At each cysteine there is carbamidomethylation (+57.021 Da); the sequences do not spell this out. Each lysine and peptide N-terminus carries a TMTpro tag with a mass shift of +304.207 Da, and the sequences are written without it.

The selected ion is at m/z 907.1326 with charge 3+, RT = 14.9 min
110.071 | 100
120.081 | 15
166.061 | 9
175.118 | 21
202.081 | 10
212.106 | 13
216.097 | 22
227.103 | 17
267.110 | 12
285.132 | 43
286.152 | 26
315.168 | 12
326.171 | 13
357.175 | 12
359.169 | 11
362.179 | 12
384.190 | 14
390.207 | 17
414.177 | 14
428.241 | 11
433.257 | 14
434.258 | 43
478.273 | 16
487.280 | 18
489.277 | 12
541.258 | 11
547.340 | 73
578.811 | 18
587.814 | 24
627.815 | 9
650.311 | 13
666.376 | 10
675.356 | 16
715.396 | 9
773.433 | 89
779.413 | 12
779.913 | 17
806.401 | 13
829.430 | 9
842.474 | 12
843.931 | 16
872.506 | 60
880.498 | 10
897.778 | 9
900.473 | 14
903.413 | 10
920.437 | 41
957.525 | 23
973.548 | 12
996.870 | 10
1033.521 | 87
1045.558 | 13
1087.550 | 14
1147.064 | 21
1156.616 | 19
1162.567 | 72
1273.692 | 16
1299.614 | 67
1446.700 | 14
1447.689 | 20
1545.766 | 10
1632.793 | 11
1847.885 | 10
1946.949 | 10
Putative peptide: ELPEVTNSVFHEINMWVSQR, very strong
PTMs: only the fixed ones | Chemical formula: C115[13C]7H188N30[15N]2O36S | Intensity explained: 77% | Protein match: Monoglyceride lipase (MGLL, Q99685) | Residues the ladder does not order: P3-E4, S18-Q19
Fragment annotation: 110.07: immonium H, 120.08: immonium F, 175.12: y1, 202.08: internal-NS, 216.10: internal-TN, 227.10: internal-PE, 267.11: internal-HE, 285.13: internal-FH, 286.15: y2-NH3, 315.17: internal-VTN, 326.17: internal-PEV, 357.18: internal-EIN, 390.21: y3, 414.18: internal-FHE, 434.26: b1, 489.28: y4, 541.26: internal-PEVTN, 547.34: b2, 650.31: y10²⁺, 675.36: y5, 773.43: b4, 779.41: b11²⁺, 779.91: b11²⁺+i, 806.40: y6, 843.93: b12²⁺, 872.51: b5, 900.47: b13²⁺, 903.41: y7-NH3, 920.44: y7, 973.55: b6, 1033.52: y8, 1156.62: b8-H2O, 1162.57: y9, 1273.69: b9, 1299.61: y10, 1446.70: y11, 1545.77: y12, 1632.79: y13, 1847.89: y15, 1946.95: y16

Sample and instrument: The sample comes from Homo sapiens. Sample conditions: run type: fraction series; material: spinal cord tissue; extract: high-pH reversed-phase peptide fraction; fraction: 05. Proteolytic enzyme: trypsin. Note that the data were acquired on Orbitrap Astral with HCD fragmentation.